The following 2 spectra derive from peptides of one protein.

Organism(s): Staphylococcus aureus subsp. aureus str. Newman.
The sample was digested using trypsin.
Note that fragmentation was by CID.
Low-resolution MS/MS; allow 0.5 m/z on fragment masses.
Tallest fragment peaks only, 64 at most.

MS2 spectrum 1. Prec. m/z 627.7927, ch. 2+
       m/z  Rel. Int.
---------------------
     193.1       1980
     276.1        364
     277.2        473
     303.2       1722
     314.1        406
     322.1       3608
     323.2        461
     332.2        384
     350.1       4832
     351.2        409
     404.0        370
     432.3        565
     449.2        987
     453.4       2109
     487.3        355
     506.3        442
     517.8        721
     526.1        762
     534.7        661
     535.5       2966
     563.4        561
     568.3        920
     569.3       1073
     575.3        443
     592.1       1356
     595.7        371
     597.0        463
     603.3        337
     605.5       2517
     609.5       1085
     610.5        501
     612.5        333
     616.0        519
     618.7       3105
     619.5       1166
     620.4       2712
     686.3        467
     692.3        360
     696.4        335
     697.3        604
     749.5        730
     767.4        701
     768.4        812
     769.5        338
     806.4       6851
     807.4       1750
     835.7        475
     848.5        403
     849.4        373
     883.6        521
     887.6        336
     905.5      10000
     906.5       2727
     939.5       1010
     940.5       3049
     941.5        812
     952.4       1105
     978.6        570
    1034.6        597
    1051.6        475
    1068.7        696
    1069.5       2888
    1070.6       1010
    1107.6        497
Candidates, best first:
1) [Carbamidomethyl]-YEVGEGMEKR | 0.85
2) other | 0.15
Peak identities: 303.2 y2 | 432.3 y3 | 563.4 y4 | 620.4 y5 | 749.5 y6 | 806.4 y7 | 905.5 y8 | 453.4 y8 2+ | 1034.6 y9 | 517.8 y9 2+ | 350.1 b2 | 449.2 b3 | 506.3 b4 | 692.3 b6 | 952.4 b8 | 603.3 y5-NH3 | 332.2 b2-H2O | 193.1 a1 | 322.1 a2 | 618.7 precursor-H2O 2+ | 351.2 b2 isotope | 807.4 y7 isotope | 906.5 y8 isotope

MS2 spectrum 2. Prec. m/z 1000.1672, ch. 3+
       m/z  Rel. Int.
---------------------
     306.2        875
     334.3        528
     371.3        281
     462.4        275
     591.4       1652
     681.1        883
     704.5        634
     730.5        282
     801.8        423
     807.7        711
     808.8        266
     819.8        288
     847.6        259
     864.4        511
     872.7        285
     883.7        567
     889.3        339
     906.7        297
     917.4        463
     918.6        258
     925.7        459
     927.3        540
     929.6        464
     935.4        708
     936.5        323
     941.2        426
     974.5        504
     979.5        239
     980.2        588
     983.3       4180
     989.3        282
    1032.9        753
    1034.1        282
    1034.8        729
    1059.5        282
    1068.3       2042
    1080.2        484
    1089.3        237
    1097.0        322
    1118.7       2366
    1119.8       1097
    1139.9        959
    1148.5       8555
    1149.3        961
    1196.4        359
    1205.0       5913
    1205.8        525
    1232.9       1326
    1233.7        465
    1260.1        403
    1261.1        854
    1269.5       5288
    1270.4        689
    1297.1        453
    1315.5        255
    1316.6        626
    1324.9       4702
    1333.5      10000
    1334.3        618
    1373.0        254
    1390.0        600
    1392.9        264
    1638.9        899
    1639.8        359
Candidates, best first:
1) [Carbamidomethyl]-YLQEIC[Carbamidomethyl]AVDQDFVKNPDVTVEAFLK | 0.85
2) other | 0.15
Peak identities: 807.7 y7 | 906.7 y8 | 1118.7 y10 | 1232.9 y11 | 681.1 y12 2+ | 730.5 y13 2+ | 925.7 y16 2+ | 983.3 y17 2+ | 1032.9 y18 2+ | 1068.3 y19 2+ | 1148.5 y20 2+ | 1205.0 y21 2+ | 1269.5 y22 2+ | 1333.5 y23 2+ | 1390.0 y24 2+ | 334.3 b2 | 462.4 b3 | 591.4 b4 | 704.5 b5 | 864.4 b6 | 935.4 b7 | 1034.8 b8 | 1392.9 b11 | 1638.9 b13 | 941.2 b15 2+ | 847.6 b6-NH3 | 306.2 a2 | 1261.1 b21 2+ or y22-NH3 2+ | 808.8 y7 isotope | 936.5 b7 isotope | 1119.8 y10 isotope | 1233.7 y11 isotope | 1639.8 b13 isotope

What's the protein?
Elongation factor Ts (tsf, A6QGF7).

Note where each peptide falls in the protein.
YLQEICAVDQDFVKNPDVTVEAFLK (235-259), YEVGEGMEKR (271-280).

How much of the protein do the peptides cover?
12% (35 of 293 residues).